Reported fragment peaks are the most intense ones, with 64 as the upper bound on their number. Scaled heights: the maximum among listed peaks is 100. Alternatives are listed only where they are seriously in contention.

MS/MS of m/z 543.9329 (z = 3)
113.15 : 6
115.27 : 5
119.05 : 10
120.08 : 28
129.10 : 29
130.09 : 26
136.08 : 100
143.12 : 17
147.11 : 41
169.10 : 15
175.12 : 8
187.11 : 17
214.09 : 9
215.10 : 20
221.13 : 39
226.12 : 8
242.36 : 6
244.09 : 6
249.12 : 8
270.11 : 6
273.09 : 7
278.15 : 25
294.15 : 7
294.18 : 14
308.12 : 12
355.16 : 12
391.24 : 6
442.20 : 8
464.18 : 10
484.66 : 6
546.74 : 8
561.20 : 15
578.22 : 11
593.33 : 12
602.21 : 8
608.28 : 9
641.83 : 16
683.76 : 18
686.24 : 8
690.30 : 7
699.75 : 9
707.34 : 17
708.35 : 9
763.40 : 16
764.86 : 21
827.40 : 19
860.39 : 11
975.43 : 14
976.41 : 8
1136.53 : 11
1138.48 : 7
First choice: TFSPQEISSM(+15.99)VLM(+15.99)K
Certainty: highly likely
Modifications: oxidation on M10 and oxidation on M13
Formula: C70H116N16O24S2
Calculated mass: 1628.7790 Da
Intensity explained: 33%
Backbone bonds with an ion: 6 of 13
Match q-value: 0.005
Protein's organism: Aspergillus brasiliensis
Observed mass: 1628.777 Da
Order not fixed by the main ion series: S3-E6, S8-L12
Fragment ions:
113.15 : 6 = unknown
115.27 : 5 = unknown
119.05 : 10 = unknown
120.08 : 28 = imm F
129.10 : 29 = y1-H2O
130.09 : 26 = y1-NH3
136.08 : 100 = unknown
143.12 : 17 = unknown
147.11 : 41 = y1
169.10 : 15 = unknown
175.12 : 8 = unknown
187.11 : 17 = unknown
214.09 : 9 = unknown
215.10 : 20 = unknown
221.13 : 39 = a2
226.12 : 8 = unknown
242.36 : 6 = unknown
244.09 : 6 = unknown
249.12 : 8 = b2
270.11 : 6 = unknown
273.09 : 7 = unknown
278.15 : 25 = unknown
294.15 : 7 = y2
294.18 : 14 = unknown
308.12 : 12 = unknown
355.16 : 12 = int(PQE)
391.24 : 6 = unknown
442.20 : 8 = unknown
464.18 : 10 = unknown
484.66 : 6 = unknown
546.74 : 8 = unknown
561.20 : 15 = unknown
578.22 : 11 = unknown
593.33 : 12 = unknown
602.21 : 8 = unknown
608.28 : 9 = unknown
641.83 : 16 = unknown
683.76 : 18 = unknown
686.24 : 8 = unknown
690.30 : 7 = b6
699.75 : 9 = unknown
707.34 : 17 = unknown
708.35 : 9 = unknown
763.40 : 16 = y7-CH4SO
764.86 : 21 = y13²⁺
827.40 : 19 = y7
860.39 : 11 = unknown
975.43 : 14 = unknown
976.41 : 8 = unknown
1136.53 : 11 = unknown
1138.48 : 7 = unknown

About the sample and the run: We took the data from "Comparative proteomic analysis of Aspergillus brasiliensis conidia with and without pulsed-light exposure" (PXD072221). Species sampled: Aspergillus brasiliensis CBS 101740. Sample details: strain: CBS 101740; material: conidia; treatment: untreated control; dose: 0 J/cm2. The digest was prepared with trypsin. Source instrument: Q Exactive HF.